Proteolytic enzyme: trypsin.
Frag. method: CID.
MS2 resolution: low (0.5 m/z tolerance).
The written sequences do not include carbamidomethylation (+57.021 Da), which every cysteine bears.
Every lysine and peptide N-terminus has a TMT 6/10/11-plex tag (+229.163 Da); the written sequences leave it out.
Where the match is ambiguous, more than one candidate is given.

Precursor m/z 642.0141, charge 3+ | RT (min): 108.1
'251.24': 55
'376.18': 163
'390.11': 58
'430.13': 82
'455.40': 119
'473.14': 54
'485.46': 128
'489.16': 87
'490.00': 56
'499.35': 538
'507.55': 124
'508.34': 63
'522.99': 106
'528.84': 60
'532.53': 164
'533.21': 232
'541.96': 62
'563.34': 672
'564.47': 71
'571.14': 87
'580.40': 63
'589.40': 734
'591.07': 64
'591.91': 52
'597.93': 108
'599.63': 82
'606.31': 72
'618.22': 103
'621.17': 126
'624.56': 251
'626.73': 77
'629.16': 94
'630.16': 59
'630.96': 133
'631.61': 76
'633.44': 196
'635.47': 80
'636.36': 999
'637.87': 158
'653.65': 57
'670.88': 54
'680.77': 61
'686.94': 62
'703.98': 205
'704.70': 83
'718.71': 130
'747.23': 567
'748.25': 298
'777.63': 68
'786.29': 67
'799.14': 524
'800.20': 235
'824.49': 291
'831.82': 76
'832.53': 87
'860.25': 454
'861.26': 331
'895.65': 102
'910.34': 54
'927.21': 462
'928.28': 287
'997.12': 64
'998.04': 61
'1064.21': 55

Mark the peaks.
589.40,y9 2+
563.34,b7 2+
747.23,b4
499.35,b6 2+
799.14,y6
927.21,y7
860.25,b5
748.25,b4 iso1
928.28,y7 iso1
800.20,y6 iso1
532.53,y8 2+
718.71,b9 2+
618.22,b3
489.16,y4
831.82,b11 2+
390.11,y3
653.65,y10 2+
1064.21,y8

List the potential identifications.
FLQELHQYFVQSR, 0.99

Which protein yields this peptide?
Rap guanine nucleotide exchange factor-like 1 (Rapgefl1, Q68EF8), residues 193 to 205.

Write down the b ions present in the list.
b3, b4, b5, b6, b7, b9 and b11.